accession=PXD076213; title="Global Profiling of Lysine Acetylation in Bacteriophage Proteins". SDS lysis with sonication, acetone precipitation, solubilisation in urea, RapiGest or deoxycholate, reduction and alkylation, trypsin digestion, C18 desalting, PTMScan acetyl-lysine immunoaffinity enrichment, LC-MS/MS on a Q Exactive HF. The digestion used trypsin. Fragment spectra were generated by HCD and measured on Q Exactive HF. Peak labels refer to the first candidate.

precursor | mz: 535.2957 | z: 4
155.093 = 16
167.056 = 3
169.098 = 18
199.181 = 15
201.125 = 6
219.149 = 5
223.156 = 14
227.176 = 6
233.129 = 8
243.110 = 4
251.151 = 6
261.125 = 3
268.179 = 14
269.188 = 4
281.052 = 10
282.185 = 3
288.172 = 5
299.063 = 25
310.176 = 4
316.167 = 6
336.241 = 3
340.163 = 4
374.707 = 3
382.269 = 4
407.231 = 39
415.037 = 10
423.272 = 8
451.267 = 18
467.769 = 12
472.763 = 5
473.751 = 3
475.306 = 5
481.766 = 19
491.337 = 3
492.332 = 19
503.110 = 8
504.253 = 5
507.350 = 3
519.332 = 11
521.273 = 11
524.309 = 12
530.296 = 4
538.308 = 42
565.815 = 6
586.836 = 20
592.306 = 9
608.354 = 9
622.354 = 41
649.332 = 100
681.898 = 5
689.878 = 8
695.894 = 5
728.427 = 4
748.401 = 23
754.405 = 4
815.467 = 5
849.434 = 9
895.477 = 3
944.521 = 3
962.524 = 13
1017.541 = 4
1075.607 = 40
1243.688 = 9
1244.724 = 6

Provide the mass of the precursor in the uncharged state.
Take the m/z, subtract 1.00728, multiply what remains by 4, and you get 2137.154 Da.

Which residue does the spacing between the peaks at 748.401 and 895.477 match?
A gap of 147.076 fits phenylalanine (F), residue mass 147.068.

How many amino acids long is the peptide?
19 residues long.

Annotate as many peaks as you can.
{"y2": 310.176, "y3": 407.231, "y4": 521.273, "y5": 592.306, "y6": 649.332, "y7": 748.401, "y7(2+)": 374.707, "y8": 895.477, "b2": 227.176, "b6": 728.427, "b8": 962.524, "b8(2+)": 481.766, "b9": 1075.607, "b9(2+)": 538.308, "b10(2+)": 586.836, "b11": 1243.688, "b11(2+)": 622.354, "b12(2+)": 695.894, "y4-17": 504.253, "b8-18": 944.521, "b8-18(2+)": 472.763, "a2": 199.181, "internal PA": 169.098, "internal IH-28": 223.156, "internal PY-28": 233.129, "internal GAN": 243.110, "internal IH": 251.151, "internal PY": 261.125, "internal LPA": 282.185, "internal PAF": 316.167, "internal GANP": 340.163}

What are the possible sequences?
1. IINIHHSFLPAFVGANPYK	firm

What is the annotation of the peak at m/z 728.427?
The ion b6 gives the peak at m/z 728.427; it corresponds to the first 6 residues (IINIHH), charge 1+.

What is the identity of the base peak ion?
The ion y6 gives the peak at m/z 649.332; it corresponds to the last 6 residues (GANPYK), charge 1+.